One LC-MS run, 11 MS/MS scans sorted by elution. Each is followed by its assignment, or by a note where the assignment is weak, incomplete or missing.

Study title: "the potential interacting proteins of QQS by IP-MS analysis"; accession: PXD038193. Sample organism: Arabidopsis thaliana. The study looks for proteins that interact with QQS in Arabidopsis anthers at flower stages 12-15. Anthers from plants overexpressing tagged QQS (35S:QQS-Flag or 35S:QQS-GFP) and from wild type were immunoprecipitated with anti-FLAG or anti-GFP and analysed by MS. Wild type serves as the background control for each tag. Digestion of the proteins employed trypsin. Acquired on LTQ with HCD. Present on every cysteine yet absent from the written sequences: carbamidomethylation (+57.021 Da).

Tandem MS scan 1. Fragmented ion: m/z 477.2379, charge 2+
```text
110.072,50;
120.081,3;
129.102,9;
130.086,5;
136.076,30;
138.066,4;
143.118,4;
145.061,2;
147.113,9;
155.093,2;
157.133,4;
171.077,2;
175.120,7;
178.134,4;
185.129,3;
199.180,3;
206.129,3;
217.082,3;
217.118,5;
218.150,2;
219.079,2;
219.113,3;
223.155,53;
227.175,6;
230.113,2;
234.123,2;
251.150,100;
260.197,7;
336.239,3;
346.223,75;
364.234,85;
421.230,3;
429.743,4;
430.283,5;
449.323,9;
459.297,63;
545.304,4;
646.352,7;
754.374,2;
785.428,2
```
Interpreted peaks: 175.120: y1; 545.304: y5; 646.352: y6; 145.061: b2; 136.076: imm. Y
Suggested sequence: SGYTDGVVR
Confidence in the match: 85%
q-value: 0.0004

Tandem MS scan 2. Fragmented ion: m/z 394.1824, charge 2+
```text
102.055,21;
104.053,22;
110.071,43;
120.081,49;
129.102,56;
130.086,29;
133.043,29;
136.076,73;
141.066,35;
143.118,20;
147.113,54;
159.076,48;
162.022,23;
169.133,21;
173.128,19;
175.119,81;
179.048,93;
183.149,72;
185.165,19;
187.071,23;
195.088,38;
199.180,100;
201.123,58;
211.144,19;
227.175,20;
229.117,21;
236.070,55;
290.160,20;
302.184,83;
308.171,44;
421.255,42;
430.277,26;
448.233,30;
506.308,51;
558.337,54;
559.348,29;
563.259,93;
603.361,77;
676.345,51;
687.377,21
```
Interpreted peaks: 179.048: y1; 236.070: y2; 195.088: b2; 308.171: b3; 421.255: b4; 290.160: b3-H2O; 104.053: imm. M; 110.071: imm. H; 133.043: imm. C(cam)
Suggested sequence: HGLIMGC
Confidence in the match: 98%
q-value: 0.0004

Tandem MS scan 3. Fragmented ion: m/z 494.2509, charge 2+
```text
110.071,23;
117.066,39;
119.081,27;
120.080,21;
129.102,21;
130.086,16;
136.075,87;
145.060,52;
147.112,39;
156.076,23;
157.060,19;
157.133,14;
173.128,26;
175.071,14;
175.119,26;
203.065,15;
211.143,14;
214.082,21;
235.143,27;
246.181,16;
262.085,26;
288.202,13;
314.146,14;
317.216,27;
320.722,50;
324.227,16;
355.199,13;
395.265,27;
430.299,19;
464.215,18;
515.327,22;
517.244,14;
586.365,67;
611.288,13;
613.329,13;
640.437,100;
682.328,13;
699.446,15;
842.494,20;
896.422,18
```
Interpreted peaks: 156.076: y1; 314.146: y3; 613.329: y6; 262.085: b2; 110.071: imm. H
Suggested sequence: TCISVLTGH
Confidence in the match: 50%

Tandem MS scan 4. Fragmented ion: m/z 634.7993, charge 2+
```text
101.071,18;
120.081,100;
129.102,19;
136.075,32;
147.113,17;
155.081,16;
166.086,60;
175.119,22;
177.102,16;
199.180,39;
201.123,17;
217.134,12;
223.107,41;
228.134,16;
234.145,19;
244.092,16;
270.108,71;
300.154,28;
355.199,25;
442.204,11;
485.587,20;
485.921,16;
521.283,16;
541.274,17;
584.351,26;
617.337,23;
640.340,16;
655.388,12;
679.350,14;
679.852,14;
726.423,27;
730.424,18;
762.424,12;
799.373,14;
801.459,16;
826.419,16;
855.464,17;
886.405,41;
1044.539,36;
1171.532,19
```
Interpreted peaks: 175.119: y1; 521.283: y4; 799.373: y6; 886.405: y7; 1171.532: y10; 155.081: b2; 270.108: b3; 101.071: imm. Q; 120.081: imm. F; 136.075: imm. Y
Suggested sequence: PGDISYDQFAR
Confidence in the match: 99%
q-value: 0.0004
Protein: Glutamate--glyoxylate aminotransferase 1 (GGAT1, Q9LR30)

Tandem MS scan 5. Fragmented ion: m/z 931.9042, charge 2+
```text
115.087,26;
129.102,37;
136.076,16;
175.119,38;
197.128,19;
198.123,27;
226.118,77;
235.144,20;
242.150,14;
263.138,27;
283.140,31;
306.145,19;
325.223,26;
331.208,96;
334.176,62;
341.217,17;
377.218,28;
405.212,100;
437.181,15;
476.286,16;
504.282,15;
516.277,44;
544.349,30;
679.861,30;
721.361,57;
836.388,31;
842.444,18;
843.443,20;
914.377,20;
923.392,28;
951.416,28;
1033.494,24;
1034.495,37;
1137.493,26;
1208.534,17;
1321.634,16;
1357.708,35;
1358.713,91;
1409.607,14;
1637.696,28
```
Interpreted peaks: 175.119: y1; 331.208: y3; 721.361: y7; 836.388: y8; 951.416: y9; 1137.493: y10; 1208.534: y11; 1409.607: y14; 1637.696: y17; 226.118: b2; 283.140: b3; 437.181: b5-NH3; 198.123: a2; 923.392: precursor-NH3 2+
Suggested sequence: PQGGNGGSAWDDGAFDGVR
Confidence in the match: 99%
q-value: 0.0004

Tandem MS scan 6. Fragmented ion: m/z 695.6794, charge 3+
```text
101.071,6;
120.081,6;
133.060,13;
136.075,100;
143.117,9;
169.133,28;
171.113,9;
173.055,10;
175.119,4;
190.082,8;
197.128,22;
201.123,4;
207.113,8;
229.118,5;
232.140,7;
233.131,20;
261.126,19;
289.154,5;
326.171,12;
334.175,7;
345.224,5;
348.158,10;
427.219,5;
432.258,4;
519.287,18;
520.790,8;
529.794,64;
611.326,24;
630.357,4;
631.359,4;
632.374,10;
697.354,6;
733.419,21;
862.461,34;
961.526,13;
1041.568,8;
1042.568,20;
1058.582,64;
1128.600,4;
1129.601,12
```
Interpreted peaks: 133.060: y1; 190.082: y2; 173.055: y2-NH3; 101.071: a2; 120.081: imm. F
Suggested sequence: GAANFTSQVIIM[Oxidation]NHPGQIGN
Confidence in the match: 40%

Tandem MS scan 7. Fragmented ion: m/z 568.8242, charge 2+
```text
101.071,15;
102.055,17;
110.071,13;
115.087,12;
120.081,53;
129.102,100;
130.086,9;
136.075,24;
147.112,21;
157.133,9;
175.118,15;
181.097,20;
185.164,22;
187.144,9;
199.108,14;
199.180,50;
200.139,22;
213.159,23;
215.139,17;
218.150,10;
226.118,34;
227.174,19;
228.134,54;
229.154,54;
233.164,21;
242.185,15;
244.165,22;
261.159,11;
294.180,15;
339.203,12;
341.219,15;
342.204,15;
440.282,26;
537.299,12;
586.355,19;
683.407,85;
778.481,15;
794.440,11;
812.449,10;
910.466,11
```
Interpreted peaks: 147.112: y1; 244.165: y2; 910.466: y7; 227.174: b2; 129.102: y1-H2O; 130.086: y1-NH3; 199.180: a2; 101.071: imm. Q; 102.055: imm. E; 120.081: imm. F; 136.075: imm. Y
Suggested sequence: LLEFYQVPK
Confidence in the match: 40%

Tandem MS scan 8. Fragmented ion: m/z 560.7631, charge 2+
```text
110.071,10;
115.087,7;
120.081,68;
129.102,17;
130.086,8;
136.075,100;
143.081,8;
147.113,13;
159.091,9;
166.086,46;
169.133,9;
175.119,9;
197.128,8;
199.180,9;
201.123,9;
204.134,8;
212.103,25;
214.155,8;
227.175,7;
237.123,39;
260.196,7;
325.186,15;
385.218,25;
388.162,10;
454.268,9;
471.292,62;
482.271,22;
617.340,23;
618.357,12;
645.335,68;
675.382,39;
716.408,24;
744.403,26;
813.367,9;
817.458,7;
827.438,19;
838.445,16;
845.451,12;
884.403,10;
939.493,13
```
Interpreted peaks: 166.086: y1; 237.123: y2; 388.162: b3; 813.367: b7; 884.403: b8; 110.071: imm. H; 120.081: imm. F; 136.075: imm. Y; 159.091: imm. W
Suggested sequence: SYHPAWAAAF
Confidence in the match: 60%

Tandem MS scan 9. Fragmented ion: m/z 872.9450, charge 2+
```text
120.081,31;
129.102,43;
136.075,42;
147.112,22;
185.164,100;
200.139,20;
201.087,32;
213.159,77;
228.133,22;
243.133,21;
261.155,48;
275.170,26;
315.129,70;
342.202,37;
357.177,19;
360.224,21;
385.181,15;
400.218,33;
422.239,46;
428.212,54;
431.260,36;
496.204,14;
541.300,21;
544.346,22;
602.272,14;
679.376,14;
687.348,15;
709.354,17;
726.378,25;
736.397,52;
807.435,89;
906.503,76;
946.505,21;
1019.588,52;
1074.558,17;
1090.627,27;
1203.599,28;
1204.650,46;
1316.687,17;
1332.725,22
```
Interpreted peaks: 147.112: y1; 261.155: y2; 360.224: y3; 431.260: y4; 544.346: y5; 946.505: y9; 1074.558: y10; 1203.599: y11; 1316.687: y12; 201.087: b2; 315.129: b3; 428.212: b4; 541.300: b5; 129.102: y1-H2O; 400.218: a4; 357.177: internal ENL
Suggested sequence: AENLLEQGDMVLAVNK with an M+1 precursor
Confidence in the match: 90%
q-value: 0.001

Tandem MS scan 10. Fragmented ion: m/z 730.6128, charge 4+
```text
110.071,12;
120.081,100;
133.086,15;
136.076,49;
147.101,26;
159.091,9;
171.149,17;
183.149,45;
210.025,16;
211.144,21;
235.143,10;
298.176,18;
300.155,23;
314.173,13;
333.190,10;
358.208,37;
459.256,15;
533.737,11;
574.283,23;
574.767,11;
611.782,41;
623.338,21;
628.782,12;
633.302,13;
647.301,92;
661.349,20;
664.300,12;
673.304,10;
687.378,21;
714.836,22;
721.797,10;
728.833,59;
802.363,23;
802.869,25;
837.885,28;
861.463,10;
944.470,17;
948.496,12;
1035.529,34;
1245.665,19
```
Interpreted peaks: 358.208: y3; 459.256: y4; 661.349: y6; 861.463: y8; 948.496: y9; 1035.529: y10; 1245.665: y12; 623.338: y12 2+; 533.737: b10 2+; 611.782: b12 2+; 647.301: b13 2+; 728.833: b14 2+; 802.363: b15 2+; 837.885: b16 2+; 183.149: internal PI-CO; 211.144: internal PI; 298.176: internal PIS; 300.155: internal TTP; 110.071: imm. H; 120.081: imm. F; 136.076: imm. Y; 802.869: b15 2+ M+1
Suggested sequence: HGFADSHLNSVGAYFAPISSSLTTTPNK
Confidence in the match: 90%
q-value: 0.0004
Protein: Myrosinase-binding protein 1 (MBP1, O65187)

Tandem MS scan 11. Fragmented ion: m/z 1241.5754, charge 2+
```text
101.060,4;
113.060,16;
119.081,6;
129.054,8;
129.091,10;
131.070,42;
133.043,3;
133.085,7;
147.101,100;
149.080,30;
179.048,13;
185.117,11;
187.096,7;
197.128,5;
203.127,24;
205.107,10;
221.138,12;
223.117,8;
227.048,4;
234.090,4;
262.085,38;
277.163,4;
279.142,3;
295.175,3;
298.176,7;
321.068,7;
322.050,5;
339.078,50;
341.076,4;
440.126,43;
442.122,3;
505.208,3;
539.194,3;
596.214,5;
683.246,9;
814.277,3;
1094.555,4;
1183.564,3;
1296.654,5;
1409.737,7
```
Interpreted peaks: 179.048: y1; 339.078: y2; 440.126: y3; 539.194: y4; 596.214: y5; 683.246: y6; 1183.564: b11; 1296.654: b12; 1409.737: b13; 321.068: y2-H2O; 197.128: b2-H2O; 298.176: b3-H2O; 133.043: imm. C(cam)
Suggested sequence: LTTPSFGDLNHLISATMSGVTCC
Confidence in the match: 90%
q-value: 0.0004